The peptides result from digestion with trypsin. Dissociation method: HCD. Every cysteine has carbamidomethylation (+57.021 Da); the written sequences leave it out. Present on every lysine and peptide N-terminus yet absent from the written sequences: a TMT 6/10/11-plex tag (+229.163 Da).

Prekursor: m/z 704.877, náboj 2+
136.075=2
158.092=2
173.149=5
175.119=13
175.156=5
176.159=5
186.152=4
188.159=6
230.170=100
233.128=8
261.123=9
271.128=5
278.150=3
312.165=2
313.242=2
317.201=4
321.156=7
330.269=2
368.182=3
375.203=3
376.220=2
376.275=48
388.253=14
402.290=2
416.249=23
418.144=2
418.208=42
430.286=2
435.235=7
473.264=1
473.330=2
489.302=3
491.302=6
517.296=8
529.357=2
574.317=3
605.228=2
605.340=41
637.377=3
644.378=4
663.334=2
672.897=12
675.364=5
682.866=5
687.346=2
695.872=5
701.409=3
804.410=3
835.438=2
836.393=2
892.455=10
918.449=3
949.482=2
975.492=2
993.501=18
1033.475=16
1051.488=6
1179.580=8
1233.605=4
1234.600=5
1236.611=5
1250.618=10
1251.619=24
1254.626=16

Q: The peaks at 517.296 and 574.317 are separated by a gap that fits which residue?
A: It works out to 57.021, which fits glycine (G) (residue mass 57.021).

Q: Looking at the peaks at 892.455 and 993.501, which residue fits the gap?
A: Observed difference: 101.046. Matching residue: threonine (T). Residue mass: 101.048.

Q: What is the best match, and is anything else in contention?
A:
* WTGETNDK - 95%

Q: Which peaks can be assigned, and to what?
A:
mz,ion
230.170,intact tag
376.275,y1
388.253,a1
416.249,b1
489.302,a2
491.302,y2
517.296,b2
574.317,b3
605.340,y3
695.872,prec-18^2
804.410,b5
835.438,y5
892.455,y6
918.449,b6
975.492,y7-18
993.501,y7
1033.475,b7

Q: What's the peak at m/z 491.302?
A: The peak at m/z 491.302 is the ion y2, which here means the last 2 residues (DK), charge 1+.

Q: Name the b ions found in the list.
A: b1, b2, b3, b5, b6 and b7.

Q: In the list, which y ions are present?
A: y1, y2, y3, y5, y6 and y7.

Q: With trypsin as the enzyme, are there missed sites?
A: No missed sites.